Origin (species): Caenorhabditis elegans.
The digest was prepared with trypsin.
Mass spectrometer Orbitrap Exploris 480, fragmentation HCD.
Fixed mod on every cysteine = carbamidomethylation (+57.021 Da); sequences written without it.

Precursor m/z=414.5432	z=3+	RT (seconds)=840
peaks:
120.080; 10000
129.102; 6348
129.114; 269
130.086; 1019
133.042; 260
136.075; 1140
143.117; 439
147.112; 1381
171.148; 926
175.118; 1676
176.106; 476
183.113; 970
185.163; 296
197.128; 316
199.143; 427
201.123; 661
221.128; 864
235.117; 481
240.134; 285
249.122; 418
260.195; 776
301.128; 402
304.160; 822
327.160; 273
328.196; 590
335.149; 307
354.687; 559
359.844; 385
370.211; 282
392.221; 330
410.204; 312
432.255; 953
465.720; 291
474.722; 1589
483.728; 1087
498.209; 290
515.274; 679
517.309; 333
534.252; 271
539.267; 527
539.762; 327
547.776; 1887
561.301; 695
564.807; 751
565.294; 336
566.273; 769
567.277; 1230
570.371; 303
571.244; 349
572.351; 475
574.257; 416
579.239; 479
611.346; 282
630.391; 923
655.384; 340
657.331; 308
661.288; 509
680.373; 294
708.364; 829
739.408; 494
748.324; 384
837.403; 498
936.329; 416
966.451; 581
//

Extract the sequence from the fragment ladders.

With m/z 414.5432 and charge 3+, the precursor has a neutral mass of 1240.608 Da.

y ions read from the C-terminal end; the starting point is water plus a proton (19.018):
y1 175.118: +156.100 = R
y2 304.160: +129.042 = E
y3 432.255: +128.095 = K
y4 561.301: +129.046 = E
y5 708.364: +147.063 = F
y6 837.403: +129.039 = E
y7 966.451: +129.048 = E
Final y -> MH+: 275.16 = possibly F + K (order not shown)

So far the sequence reads [275.16]EEFEKER, with masses in place of the unread parts.

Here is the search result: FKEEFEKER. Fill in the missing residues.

Gap 275.16 -> FK (275.163)
Calculated mass 1240.609 Da; observed 1240.608 Da.

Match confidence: high
What each peak is: Imm-F = 120.080, Imm-R = 129.114, y1 = 175.118, y2 = 304.160, y5^2 = 354.687, y6-H2O^2 = 410.204, y3 = 432.255, y7-H2O^2 = 474.722, y7^2 = 483.728, b4 = 534.252, y8-NH3^2 = 539.267, y8^2 = 547.776, y4 = 561.301, y5 = 708.364, y6 = 837.403, y7 = 966.451